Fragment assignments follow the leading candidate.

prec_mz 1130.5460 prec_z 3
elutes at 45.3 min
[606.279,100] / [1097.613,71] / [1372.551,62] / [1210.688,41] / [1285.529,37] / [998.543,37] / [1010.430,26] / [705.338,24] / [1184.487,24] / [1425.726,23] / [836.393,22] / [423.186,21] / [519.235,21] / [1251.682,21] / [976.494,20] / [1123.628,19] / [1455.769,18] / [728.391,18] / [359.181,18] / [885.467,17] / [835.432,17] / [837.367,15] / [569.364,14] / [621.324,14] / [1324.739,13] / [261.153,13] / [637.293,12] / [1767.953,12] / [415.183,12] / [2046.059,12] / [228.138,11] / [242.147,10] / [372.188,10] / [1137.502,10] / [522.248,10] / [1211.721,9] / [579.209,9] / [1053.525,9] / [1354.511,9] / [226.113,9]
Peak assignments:
m/z 606.279: y5
m/z 1097.613: b10
m/z 1372.551: y11
m/z 1210.688: b11
m/z 1285.529: y10
m/z 998.543: b9
m/z 1010.430: y8
m/z 705.338: y6
m/z 1184.487: y9
m/z 836.393: y7
m/z 519.235: y4
m/z 1455.769: b13
m/z 728.391: b13^2
m/z 885.467: b8
m/z 569.364: b5
m/z 1324.739: b12
m/z 261.153: y2
m/z 1767.953: b16
m/z 242.147: int. LQ
m/z 372.188: y3-H2O
m/z 579.209: int. C(+71.04)C(+71.04)MV
m/z 1354.511: y11-H2O
Best hit: KLDVLSNDLVINMLQASYSTC(+71.04)C(+71.04)MVSEENK (0.99)
Mods: propionamide on C21 and propionamide on C22
Chemical formula: C142H237N37O50S4
Calculated monoisotopic mass: 3388.6023 Da
Mass error: +4.1 ppm
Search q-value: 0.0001
Residues the ladder does not order: K1-L5, S6-D8, L14-A16, S17-Y18, N28-K29

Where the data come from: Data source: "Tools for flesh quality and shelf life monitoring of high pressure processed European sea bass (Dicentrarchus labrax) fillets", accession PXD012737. Organism(s): Dicentrarchus labrax. Proteins were proteolysed with trypsin. Analysis was carried out on TripleTOF 5600.